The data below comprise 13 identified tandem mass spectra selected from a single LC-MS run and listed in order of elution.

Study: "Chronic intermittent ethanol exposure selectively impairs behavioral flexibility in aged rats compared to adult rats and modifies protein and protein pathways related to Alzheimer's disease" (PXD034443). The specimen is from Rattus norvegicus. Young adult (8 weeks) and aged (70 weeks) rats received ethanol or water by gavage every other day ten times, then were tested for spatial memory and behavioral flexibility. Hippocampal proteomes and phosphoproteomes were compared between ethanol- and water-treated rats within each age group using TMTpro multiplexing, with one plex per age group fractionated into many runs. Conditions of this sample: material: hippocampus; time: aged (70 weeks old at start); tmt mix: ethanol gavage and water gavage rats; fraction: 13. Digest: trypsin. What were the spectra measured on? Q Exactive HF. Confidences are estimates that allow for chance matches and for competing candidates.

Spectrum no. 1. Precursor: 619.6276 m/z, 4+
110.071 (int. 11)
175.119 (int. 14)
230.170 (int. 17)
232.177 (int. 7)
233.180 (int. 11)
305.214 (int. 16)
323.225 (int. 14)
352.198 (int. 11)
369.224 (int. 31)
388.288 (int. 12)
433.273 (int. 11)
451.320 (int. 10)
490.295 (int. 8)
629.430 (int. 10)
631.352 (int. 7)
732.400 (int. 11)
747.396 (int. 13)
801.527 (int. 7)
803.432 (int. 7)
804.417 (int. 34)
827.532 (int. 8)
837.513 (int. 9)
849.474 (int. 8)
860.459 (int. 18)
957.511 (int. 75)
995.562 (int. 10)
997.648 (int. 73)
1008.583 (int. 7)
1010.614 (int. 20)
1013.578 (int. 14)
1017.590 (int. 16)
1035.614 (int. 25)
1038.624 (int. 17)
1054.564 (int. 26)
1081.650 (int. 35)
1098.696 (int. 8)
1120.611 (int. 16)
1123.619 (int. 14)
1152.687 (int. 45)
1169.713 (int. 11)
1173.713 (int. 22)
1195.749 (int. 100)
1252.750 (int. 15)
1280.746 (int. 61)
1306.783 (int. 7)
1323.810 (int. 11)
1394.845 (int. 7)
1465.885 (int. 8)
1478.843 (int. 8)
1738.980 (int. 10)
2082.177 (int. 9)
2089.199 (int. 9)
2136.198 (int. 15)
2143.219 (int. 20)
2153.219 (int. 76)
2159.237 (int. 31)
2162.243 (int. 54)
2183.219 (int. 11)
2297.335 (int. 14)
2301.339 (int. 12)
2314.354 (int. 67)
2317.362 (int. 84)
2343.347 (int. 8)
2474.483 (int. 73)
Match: (+304.21)-K(+304.21)GSEAAQPTPVK(+304.21)PPR (99%)
Identified fragments:
175.119 y1
305.214 tag ion
352.198 y3-NH3
369.224 y3
629.430 int PVK(+304.21)
801.527 y4
827.532 int PTPVK(+304.21)
997.648 y6
1010.614 b4
1081.650 b5
1098.696 y7
1152.687 b6
1195.749 y8
1252.750 a7
1280.746 b7
1306.783 y9-NH3
1323.810 y9
1394.845 y10
1465.885 y11
1478.843 b9
1738.980 y14

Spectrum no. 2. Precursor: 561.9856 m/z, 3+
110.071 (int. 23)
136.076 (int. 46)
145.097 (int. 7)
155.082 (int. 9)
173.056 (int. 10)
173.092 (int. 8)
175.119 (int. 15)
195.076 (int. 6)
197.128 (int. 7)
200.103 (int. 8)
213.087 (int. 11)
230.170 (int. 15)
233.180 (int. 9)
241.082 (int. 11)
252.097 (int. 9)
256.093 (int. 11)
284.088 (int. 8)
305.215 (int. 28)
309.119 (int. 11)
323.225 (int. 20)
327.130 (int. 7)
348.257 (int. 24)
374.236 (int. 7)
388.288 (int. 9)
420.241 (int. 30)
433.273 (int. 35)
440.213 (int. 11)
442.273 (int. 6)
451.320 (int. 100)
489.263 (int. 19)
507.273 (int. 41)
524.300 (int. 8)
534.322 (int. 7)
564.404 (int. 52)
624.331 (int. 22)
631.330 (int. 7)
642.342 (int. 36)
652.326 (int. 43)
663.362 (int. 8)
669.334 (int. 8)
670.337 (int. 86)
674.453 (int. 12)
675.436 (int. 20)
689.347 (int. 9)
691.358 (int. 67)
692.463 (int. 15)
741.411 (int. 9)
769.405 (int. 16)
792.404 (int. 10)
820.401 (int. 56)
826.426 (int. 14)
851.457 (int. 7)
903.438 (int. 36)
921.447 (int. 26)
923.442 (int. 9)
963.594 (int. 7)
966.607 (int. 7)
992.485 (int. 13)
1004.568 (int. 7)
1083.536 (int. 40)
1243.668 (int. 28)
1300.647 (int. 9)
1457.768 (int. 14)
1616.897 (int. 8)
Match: (+304.21)-QEEETAQLK(+304.21) (99%)
Identified fragments:
305.215 tag ion
433.273 b1
451.320 y1
534.322 a2
564.404 y2
663.362 a3
674.453 y3-H2O
675.436 y3-NH3
691.358 b3
692.463 y3
792.404 a4
820.401 b4
903.438 b5-H2O
921.447 b5
992.485 b6

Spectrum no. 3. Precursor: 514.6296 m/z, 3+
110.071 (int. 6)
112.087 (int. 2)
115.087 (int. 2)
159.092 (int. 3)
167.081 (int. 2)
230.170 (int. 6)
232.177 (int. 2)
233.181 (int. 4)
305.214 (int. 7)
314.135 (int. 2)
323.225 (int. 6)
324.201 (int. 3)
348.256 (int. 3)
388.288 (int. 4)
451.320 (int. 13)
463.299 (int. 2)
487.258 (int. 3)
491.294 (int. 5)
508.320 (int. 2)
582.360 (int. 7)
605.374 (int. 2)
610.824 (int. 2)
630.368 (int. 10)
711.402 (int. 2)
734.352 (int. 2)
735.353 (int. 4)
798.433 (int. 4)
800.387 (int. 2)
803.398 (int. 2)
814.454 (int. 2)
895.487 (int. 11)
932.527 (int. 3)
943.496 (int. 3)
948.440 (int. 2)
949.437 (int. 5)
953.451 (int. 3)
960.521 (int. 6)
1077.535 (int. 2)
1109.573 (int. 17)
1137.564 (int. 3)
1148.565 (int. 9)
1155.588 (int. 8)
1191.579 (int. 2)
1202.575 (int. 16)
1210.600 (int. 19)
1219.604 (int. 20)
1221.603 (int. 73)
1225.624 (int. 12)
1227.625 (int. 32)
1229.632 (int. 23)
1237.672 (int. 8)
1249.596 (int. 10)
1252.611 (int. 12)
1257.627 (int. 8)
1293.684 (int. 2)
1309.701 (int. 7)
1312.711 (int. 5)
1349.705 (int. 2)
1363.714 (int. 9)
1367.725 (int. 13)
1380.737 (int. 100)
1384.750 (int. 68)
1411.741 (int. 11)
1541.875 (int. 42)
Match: (+304.21)-WRPSEMK(+304.21) (90%)
Identified fragments:
112.087 immonium R-NH3
159.092 immonium W
305.214 tag ion
324.201 b2^2
451.320 y1
463.299 a1
491.294 b1
582.360 y2
630.368 b2-NH3
711.402 y3
798.433 y4
814.454 b4-NH3
895.487 y5
932.527 a5
943.496 b5-NH3
960.521 b5
1541.875 precursor

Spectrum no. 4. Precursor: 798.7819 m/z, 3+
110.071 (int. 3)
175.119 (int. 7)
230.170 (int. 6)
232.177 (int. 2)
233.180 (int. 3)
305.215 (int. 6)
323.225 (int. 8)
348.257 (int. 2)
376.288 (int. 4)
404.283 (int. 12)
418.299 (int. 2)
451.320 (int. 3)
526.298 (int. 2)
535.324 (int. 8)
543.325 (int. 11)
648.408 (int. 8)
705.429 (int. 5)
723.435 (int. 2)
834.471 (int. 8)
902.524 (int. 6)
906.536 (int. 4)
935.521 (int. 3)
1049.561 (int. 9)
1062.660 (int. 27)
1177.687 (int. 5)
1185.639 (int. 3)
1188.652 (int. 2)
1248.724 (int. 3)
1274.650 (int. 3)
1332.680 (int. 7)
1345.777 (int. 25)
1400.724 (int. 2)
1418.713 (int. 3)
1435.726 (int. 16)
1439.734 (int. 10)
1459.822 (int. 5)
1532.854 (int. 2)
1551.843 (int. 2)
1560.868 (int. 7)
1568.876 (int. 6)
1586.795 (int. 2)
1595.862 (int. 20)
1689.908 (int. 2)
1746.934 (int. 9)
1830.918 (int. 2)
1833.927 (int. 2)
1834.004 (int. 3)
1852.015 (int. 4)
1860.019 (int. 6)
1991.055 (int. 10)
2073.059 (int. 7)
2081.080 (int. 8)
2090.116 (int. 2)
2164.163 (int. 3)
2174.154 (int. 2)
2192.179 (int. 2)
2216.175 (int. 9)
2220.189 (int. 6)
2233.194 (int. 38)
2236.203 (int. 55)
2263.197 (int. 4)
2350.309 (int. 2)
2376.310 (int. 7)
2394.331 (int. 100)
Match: (+304.21)-VMLGETNPADSK(+304.21)PGTIR (99%)
Identified fragments:
175.119 y1
305.215 tag ion
376.288 a1
404.283 b1
526.298 y5-NH3
535.324 b2
543.325 y5
648.408 b3
705.429 b4
834.471 b5
935.521 b6
1049.561 b7
1062.660 y7
1177.687 y8
1248.724 y9
1332.680 b10
1345.777 y10
1459.822 y11
1560.868 y12
1689.908 y13
1746.934 y14
1834.004 b12-H2O
1852.015 b12
1860.019 y15
1991.055 y16
2090.116 b15-NH3
2394.331 precursor

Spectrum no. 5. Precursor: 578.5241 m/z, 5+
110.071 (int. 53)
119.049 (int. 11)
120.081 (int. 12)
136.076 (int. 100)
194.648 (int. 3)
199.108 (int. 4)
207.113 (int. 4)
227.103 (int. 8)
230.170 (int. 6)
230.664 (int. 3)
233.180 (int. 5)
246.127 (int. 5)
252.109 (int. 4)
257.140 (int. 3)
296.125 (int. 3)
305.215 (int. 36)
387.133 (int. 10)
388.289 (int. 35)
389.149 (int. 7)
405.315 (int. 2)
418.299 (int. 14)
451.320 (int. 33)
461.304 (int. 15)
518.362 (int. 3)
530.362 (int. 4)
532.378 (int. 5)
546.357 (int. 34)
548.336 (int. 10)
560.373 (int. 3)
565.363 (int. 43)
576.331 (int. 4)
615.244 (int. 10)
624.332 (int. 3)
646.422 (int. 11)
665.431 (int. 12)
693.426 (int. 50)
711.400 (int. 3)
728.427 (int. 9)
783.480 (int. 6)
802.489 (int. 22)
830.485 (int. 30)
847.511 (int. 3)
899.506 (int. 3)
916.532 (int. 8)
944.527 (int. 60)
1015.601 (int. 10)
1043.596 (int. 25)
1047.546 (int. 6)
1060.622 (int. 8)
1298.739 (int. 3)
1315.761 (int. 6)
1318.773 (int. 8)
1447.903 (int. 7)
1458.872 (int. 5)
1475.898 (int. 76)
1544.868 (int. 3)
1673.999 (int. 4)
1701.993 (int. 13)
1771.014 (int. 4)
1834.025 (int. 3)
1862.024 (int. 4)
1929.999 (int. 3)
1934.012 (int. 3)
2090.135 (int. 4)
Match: (+304.21)-LQFHNVK(+304.21)PEC(+57.02)LDAYNK(+304.21) (99%)
Identified fragments:
110.071 immonium H
120.081 immonium F
136.076 immonium Y
199.108 int PE-CO
227.103 int PE
252.109 int HN
305.215 tag ion
387.133 int PEC(+57.02)
389.149 int C(+57.02)LD
418.299 b1
451.320 y1
518.362 a2
530.362 int K(+304.21)P
532.378 int VK(+304.21)
546.357 b2
548.336 y2-NH3
565.363 y2
615.244 int PEC(+57.02)LD
646.422 int NVK(+304.21)
665.431 a3
693.426 b3
711.400 y3-NH3
728.427 y3
783.480 int HNVK(+304.21)
802.489 a4
830.485 b4
916.532 a5
944.527 b5
1015.601 a6
1043.596 b6
1447.903 a7
1458.872 b7-NH3
1475.898 b7
1673.999 a9
1701.993 b9
1834.025 a10
1862.024 b10
2090.135 b12

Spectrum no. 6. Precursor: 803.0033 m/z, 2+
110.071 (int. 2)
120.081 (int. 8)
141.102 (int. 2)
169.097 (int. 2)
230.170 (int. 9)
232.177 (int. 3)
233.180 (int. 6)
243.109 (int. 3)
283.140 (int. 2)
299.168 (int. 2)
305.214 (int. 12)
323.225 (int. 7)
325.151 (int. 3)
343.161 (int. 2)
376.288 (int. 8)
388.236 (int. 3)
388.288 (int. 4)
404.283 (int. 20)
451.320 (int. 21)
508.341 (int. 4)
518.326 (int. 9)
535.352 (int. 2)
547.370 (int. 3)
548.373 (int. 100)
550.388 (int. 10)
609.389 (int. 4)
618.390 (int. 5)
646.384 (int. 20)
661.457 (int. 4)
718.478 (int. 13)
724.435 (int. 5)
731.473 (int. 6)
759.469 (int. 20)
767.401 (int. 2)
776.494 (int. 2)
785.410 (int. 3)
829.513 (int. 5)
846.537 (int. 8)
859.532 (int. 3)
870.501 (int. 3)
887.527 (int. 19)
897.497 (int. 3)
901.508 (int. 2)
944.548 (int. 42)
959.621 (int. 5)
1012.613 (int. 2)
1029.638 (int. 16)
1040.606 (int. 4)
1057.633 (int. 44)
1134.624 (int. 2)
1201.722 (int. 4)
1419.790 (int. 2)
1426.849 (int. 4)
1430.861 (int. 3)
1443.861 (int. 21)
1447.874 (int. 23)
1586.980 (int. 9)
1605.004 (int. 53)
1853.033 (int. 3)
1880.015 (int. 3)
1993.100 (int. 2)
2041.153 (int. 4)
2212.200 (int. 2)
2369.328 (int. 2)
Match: (+304.21)-VNQLQGIPK(+304.21) (99%)
Identified fragments:
243.109 int NQ
305.214 tag ion
376.288 a1
404.283 b1
451.320 y1
518.326 b2
548.373 y2
618.390 a3
646.384 b3
661.457 y3
718.478 y4
731.473 a4
759.469 b4
829.513 y5-NH3
846.537 y5
859.532 a5
870.501 b5-NH3
887.527 b5
944.548 b6
959.621 y6
1029.638 a7
1040.606 b7-NH3
1057.633 b7
1201.722 y8
1605.004 precursor

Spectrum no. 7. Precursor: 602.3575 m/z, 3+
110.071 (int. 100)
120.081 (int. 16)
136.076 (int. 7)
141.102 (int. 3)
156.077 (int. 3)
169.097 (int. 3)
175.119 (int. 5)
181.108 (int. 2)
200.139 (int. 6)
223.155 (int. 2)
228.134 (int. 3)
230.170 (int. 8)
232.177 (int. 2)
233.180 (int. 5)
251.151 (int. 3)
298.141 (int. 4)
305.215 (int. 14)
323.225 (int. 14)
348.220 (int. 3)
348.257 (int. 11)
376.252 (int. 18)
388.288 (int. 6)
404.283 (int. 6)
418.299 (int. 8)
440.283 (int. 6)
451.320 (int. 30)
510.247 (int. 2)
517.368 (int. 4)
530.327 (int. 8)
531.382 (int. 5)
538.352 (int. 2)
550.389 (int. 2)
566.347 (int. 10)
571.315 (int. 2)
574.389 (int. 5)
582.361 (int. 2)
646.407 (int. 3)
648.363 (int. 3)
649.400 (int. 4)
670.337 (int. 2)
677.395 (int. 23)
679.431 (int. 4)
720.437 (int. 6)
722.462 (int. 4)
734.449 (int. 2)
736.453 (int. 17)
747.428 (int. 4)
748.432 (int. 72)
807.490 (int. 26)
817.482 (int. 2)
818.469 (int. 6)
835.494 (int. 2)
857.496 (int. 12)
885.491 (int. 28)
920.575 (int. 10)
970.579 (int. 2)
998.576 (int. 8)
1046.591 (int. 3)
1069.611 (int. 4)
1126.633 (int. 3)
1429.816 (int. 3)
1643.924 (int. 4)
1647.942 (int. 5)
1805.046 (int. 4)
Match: (+304.21)-APGFAHLAGLDK(+304.21) (99%)
Identified fragments:
110.071 immonium H
120.081 immonium F
223.155 int HL-CO
251.151 int HL
305.215 tag ion
348.257 a1
376.252 b1
451.320 y1
510.247 int PGFAH
530.327 b3
566.347 y2
649.400 a4
677.395 b4
679.431 y3
720.437 a5
736.453 y4
748.432 b5
807.490 y5
857.496 a6
885.491 b6
920.575 y6
970.579 a7
998.576 b7
1069.611 b8
1126.633 b9
1429.816 y11
1805.046 precursor

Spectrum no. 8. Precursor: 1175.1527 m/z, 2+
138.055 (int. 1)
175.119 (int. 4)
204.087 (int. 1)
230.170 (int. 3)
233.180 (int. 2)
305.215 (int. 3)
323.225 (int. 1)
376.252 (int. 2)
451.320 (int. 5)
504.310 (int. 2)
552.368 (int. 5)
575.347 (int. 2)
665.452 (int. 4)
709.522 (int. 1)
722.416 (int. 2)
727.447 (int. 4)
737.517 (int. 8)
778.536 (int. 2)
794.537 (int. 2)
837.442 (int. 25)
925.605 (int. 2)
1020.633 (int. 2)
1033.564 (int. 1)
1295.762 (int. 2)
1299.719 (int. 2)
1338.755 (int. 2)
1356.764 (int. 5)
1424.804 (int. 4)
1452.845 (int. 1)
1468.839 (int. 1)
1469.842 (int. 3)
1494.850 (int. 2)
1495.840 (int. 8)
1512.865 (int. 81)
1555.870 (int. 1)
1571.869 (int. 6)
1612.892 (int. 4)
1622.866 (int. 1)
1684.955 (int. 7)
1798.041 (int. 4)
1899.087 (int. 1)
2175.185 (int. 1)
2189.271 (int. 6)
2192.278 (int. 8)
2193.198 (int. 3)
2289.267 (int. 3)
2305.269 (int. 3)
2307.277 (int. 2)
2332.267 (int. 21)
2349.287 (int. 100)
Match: (+304.21)-AGAAFDPVSFAQRPQTLLR (90%)
Identified fragments:
175.119 y1
305.215 tag ion
376.252 b1
504.310 b3
575.347 b4
722.416 b5
727.447 y6
837.442 b6
1033.564 b8
1299.719 y11-NH3
1494.850 y13-H2O
1495.840 y13-NH3
1512.865 y13
1622.866 b13
2175.185 b18
2349.287 precursor

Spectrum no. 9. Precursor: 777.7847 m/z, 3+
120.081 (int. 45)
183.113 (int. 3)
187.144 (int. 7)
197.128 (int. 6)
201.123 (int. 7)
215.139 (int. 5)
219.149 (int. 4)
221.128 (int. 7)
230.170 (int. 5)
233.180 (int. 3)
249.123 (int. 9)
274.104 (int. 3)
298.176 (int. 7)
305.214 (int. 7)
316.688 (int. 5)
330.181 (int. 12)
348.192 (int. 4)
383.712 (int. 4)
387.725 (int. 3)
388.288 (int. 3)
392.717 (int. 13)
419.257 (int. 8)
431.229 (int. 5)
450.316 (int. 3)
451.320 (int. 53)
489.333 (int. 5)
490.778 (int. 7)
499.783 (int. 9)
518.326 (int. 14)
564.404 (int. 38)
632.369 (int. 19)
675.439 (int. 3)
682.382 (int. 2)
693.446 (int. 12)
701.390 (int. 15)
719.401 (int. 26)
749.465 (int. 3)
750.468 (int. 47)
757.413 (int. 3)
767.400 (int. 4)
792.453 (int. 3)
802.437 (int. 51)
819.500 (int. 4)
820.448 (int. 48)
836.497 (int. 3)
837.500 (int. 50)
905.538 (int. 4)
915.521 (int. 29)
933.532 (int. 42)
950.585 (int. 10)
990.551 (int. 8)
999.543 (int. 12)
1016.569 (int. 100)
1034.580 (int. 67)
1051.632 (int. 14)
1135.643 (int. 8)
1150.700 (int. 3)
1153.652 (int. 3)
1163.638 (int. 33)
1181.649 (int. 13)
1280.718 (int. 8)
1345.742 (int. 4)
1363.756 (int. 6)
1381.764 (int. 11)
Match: (+304.21)-NVNSTLTFVTLSGELK(+304.21) (99%)
Identified fragments:
120.081 immonium F
183.113 int VT-H2O
187.144 int TL-CO
197.128 int TL-H2O
201.123 int VT
215.139 int TL
221.128 int TF-CO
249.123 int TF
274.104 int SGE
305.214 tag ion
330.181 int TFV-H2O
348.192 int TFV
419.257 b1
451.320 y1
518.326 b2
564.404 y2
632.369 b3
675.439 y3-H2O
693.446 y3
701.390 b4-H2O
719.401 b4
750.468 y4
792.453 a5
802.437 b5-H2O
820.448 b5
837.500 y5
905.538 a6
915.521 b6-H2O
933.532 b6
950.585 y6
1016.569 b7-H2O
1034.580 b7
1051.632 y7
1150.700 y8
1153.652 a8
1163.638 b8-H2O
1181.649 b8
1280.718 b9
1363.756 b10-H2O
1381.764 b10

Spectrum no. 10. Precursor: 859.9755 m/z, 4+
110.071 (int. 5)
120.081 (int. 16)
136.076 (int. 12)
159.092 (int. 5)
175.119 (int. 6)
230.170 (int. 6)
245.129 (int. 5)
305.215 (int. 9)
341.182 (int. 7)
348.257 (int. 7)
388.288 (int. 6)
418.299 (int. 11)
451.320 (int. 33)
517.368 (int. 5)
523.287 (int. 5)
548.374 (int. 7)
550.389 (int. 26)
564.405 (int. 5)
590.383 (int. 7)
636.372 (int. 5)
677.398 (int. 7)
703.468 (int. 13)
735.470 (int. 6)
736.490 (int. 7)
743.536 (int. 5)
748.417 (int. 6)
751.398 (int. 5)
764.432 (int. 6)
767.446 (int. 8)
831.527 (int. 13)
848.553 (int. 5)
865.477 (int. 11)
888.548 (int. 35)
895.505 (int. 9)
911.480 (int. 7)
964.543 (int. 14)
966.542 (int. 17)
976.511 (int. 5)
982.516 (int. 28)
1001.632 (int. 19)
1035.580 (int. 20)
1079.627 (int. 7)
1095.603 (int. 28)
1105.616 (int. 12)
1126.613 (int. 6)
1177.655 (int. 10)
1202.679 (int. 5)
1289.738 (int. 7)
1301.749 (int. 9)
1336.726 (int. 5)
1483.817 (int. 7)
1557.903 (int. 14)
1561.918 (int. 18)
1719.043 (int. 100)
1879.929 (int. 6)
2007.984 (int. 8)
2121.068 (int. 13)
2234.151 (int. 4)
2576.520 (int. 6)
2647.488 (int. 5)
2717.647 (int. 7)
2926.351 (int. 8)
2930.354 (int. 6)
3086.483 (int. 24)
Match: (+304.21)-FVSM(+15.99)ETDSDDK(+304.21)QLLNQILNAVK(+304.21) (90%)
Identified fragments:
120.081 immonium F
305.215 tag ion
451.320 y1
550.389 y2
735.470 y4
831.527 y5-NH3
848.553 y5
1202.679 y16-H2O^2
1879.929 b11
2007.984 b12
2121.068 b13
2234.151 b14
Probable second peptide in the scan: (+304.21)-IVILPDYLEIAR/2 at m/z 860.02, with y1 175.119, b2 517.368, b4 743.536, y6 764.432, y8 976.511, y11 1301.749

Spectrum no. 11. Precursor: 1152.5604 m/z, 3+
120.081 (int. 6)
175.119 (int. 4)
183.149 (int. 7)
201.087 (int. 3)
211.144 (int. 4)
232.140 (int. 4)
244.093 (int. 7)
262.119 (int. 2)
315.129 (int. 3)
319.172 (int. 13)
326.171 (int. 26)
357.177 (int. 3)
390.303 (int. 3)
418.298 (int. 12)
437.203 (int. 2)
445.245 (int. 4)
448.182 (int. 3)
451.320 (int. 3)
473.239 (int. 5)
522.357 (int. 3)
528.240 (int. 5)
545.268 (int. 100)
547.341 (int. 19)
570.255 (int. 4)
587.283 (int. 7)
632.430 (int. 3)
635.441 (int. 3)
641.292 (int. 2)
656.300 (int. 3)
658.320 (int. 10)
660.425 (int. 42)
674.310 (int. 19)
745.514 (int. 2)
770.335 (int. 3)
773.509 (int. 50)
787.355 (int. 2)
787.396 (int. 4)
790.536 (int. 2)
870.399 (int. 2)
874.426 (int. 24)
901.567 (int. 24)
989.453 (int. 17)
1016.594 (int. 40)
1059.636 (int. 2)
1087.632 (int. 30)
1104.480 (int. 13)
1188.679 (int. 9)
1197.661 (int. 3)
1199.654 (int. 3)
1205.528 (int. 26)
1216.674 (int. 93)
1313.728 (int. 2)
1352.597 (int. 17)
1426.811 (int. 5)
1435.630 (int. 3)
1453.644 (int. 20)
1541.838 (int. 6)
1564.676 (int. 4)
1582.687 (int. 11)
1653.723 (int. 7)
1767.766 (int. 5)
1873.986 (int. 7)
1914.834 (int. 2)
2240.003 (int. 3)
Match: (+304.21)-IELLQDAEPLDFNAETFTDDSLEPESGR (99%)
Identified fragments:
120.081 immonium F
175.119 y1
183.149 int PL-CO
201.087 int AE
211.144 int PL
232.140 y2
244.093 int QD
262.119 int FN
315.129 int QDA
319.172 y3
326.171 int PLD
357.177 int LQD
390.303 a1
418.298 b1
448.182 int DFNA
473.239 int PLDF
528.240 y5-NH3
545.268 y5
547.341 b2
587.283 int PLDFN
632.430 a3
656.300 y6-H2O
658.320 int PLDFNA
660.425 b3
674.310 y6
745.514 a4
773.509 b4
787.396 y7
874.426 y8
901.567 b5
989.453 y9
1016.594 b6
1059.636 a7
1087.632 b7
1104.480 y10
1188.679 a8
1199.654 b8-NH3
1205.528 y11
1216.674 b8
1313.728 b9
1352.597 y12
1426.811 b10
1435.630 y13-H2O
1453.644 y13
1541.838 b11
1564.676 y14-H2O
1582.687 y14
1653.723 y15
1767.766 y16
1873.986 b14
1914.834 y17
2240.003 y20

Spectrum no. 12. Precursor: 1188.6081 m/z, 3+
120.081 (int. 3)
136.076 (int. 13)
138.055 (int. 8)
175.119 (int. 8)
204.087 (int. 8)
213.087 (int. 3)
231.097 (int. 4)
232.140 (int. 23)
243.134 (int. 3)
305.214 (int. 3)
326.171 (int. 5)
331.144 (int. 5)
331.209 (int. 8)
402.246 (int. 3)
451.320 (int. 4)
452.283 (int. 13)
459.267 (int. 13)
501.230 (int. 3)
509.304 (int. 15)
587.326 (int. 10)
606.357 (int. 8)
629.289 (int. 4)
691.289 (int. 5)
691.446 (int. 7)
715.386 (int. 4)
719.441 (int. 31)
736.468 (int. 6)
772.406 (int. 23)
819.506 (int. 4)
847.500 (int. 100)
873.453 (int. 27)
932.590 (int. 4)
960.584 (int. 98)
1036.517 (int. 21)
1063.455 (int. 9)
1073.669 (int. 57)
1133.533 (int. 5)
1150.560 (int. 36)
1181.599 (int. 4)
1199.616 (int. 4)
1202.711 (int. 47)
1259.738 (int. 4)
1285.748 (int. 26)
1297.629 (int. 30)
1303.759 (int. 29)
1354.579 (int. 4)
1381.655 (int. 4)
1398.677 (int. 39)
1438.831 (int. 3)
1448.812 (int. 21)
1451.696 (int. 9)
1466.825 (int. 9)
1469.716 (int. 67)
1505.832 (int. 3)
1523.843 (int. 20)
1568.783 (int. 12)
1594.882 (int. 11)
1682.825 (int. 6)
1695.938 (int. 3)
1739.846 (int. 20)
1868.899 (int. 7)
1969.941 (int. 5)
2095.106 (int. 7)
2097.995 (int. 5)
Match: (+304.21)-FGPLQILETYGATEGNVATFNYTGQQGAVGR (99%)
Identified fragments:
120.081 immonium F
136.076 immonium Y
175.119 y1
213.087 int ET-H2O
231.097 int ET
232.140 y2
243.134 int LE
305.214 tag ion
331.209 y3
402.246 y4
452.283 b1
459.267 y5
509.304 b2
587.326 y6
606.357 b3
691.446 a4
715.386 y7
719.441 b4
772.406 y8
819.506 a5
847.500 b5
873.453 y9
932.590 a6
960.584 b6
1036.517 y10
1073.669 b7
1133.533 y11-NH3
1150.560 y11
1202.711 b8
1285.748 b9-H2O
1297.629 y12
1303.759 b9
1381.655 y13-NH3
1398.677 y13
1438.831 a10
1448.812 b10-H2O
1451.696 y14-H2O
1466.825 b10
1469.716 y14
1505.832 b11-H2O
1523.843 b11
1568.783 y15
1594.882 b12
1682.825 y16
1695.938 b13
1739.846 y17
1868.899 y18
1969.941 y19
2095.106 b17
2097.995 y21

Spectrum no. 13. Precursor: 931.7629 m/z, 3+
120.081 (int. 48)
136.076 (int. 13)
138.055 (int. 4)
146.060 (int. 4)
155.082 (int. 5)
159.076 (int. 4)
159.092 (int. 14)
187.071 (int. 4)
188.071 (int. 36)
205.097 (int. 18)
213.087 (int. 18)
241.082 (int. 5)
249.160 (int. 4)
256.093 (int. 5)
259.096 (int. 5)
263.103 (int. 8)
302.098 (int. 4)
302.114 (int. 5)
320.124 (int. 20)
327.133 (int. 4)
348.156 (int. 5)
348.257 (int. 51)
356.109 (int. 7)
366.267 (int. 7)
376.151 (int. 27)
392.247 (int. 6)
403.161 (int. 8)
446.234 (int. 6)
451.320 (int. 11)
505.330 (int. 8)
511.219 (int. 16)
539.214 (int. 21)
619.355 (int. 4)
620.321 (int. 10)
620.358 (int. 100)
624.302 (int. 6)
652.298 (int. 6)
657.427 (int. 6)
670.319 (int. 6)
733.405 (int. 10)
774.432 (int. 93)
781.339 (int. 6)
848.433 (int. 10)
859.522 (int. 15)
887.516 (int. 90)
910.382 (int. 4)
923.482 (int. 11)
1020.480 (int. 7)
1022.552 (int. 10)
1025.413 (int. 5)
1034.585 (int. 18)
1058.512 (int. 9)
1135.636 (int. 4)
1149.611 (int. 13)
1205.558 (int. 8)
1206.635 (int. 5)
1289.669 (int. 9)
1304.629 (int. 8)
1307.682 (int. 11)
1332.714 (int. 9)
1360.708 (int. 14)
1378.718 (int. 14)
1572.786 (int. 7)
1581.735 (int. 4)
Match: (+304.21)-SLDPGLFDGTAPDYYIEEDADW (99%)
Identified fragments:
120.081 immonium F
136.076 immonium Y
155.082 int PG
159.076 int GT
159.092 immonium W
187.071 int DA
205.097 y1
213.087 int DP
263.103 int FD
302.098 int DAD
302.114 y2-H2O
320.124 y2
327.133 int YY
376.151 int PDY
392.247 b1
505.330 b2
539.214 int PDYY
620.358 b3
652.298 int PDYYI
774.432 b5
781.339 int PDYYIE
859.522 a6
887.516 b6
1034.585 b7
1149.611 b8
1206.635 b9
1289.669 b10-H2O
1307.682 b10
1360.708 b11-H2O
1378.718 b11
1572.786 b13-H2O